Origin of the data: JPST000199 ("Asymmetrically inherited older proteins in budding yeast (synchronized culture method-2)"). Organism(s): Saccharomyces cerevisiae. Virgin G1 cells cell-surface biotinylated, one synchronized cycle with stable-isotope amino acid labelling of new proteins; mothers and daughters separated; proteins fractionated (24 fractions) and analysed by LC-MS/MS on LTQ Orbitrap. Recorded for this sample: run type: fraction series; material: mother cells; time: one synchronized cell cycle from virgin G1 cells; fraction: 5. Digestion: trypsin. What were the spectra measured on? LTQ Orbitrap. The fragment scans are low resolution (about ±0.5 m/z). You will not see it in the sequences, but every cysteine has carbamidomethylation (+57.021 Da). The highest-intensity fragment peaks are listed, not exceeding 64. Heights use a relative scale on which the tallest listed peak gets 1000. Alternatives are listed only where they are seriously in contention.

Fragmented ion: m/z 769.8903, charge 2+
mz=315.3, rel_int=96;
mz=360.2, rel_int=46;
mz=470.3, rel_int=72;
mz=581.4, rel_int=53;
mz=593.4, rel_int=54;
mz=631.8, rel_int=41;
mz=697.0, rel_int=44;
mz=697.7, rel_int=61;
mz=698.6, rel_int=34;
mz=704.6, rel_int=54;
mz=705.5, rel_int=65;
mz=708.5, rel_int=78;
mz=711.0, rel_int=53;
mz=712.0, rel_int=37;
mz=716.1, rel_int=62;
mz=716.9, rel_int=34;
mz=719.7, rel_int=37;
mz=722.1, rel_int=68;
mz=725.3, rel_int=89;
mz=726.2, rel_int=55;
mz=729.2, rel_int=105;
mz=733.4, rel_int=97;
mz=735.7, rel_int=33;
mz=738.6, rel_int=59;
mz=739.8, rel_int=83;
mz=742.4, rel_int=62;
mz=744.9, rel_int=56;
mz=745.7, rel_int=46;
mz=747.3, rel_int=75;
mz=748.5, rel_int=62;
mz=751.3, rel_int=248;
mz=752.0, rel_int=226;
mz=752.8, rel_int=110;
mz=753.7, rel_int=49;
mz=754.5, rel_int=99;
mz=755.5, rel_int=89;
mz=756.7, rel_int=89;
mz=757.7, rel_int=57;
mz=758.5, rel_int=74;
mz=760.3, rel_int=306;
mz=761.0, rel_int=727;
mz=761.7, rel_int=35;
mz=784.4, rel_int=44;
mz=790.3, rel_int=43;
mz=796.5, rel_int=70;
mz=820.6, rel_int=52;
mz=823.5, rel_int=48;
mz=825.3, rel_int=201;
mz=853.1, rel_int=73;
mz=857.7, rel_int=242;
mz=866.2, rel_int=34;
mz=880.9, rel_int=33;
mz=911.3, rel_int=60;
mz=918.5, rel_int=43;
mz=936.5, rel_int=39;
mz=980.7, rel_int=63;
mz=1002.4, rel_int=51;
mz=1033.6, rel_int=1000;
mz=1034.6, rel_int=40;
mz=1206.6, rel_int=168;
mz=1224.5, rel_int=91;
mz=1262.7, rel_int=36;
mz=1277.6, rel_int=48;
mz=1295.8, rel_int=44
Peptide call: EFTKPITEYDAPK
Probability: 0.99
Modified residues: none
Molecular formula: C71H107N15O23
Mass error: -0.2 ppm
Intensity explained: 39%
Bonds covered: 8 of 12
Species: Saccharomyces cerevisiae
Interpreted peaks: y9 1033.6, parent-H2O(2+) 761.0, b10-H2O 1206.6, y3 315.3, b10 1224.5, y5 593.4, y10(2+) 581.4, y7 823.5, b11-H2O 1277.6, b3-H2O 360.2, b11 1295.8, y9+i 1034.6, y8 936.5, y11 1262.7